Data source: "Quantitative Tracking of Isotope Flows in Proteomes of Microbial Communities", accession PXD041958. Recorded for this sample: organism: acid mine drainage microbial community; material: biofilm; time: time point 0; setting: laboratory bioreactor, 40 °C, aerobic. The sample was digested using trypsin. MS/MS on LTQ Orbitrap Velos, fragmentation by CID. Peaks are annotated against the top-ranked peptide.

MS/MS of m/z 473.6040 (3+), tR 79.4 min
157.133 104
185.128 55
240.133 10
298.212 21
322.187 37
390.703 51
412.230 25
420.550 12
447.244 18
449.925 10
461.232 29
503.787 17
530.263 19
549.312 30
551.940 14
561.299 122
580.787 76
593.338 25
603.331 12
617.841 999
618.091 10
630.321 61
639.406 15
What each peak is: y10^2 at 617.841, y9^2 at 561.299, a2 at 157.133, b2 at 185.128, y6^2 at 390.703, y2 at 322.187, b10^2 at 549.312, y10^3 at 412.230, b3 at 298.212, y7^2 at 447.244, y8^2 at 503.787, b6 at 639.406, y11^3 at 449.925
Best hit: AILDLISQKN[+0.9840]FR, 50%; or AILDLISQ[+0.9840]KNFR, 45%
Measured neutral mass: 1417.790 Da